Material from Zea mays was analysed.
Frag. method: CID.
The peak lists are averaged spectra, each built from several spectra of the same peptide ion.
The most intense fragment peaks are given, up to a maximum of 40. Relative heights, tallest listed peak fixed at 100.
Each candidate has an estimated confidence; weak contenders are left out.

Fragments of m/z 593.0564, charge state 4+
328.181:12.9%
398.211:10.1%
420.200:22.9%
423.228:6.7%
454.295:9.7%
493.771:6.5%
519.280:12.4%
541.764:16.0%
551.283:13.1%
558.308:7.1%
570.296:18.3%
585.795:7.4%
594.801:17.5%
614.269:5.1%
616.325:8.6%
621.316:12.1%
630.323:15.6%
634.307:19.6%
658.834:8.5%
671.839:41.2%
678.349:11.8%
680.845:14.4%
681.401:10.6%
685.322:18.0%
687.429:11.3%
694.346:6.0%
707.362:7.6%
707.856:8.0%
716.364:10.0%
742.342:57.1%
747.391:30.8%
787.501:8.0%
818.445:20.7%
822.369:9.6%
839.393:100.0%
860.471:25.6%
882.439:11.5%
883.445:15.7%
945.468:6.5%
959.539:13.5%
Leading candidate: FLHGLLHPADSATAVPGDFTFR
Est. probability: 0.99
Mods: none
Formula: C110H161N29O30
Cleavages seen: 14 of 21
Order not fixed by the main ion series: F1-H3, G4-L6, P8-A9, T20-R22
Peaks accounted for: 423.228 (y3); 570.296 (y4); 685.322 (y5); 742.342 (y6); 839.393 (y7); 420.200 (y7 2+); 398.211 (b3); 681.401 (b6); 818.445 (b7); 493.771 (b9 2+); 551.283 (b10 2+); 594.801 (b11 2+); 630.323 (b12 2+); 680.845 (b13 2+); 716.364 (b14 2+); 822.369 (y7-NH3); 585.795 (b11-H2O 2+); 621.316 (b12-H2O 2+); 671.839 (b13-H2O 2+); 707.362 (b14-H2O 2+); 707.856 (b14-H2O 2+ 13C)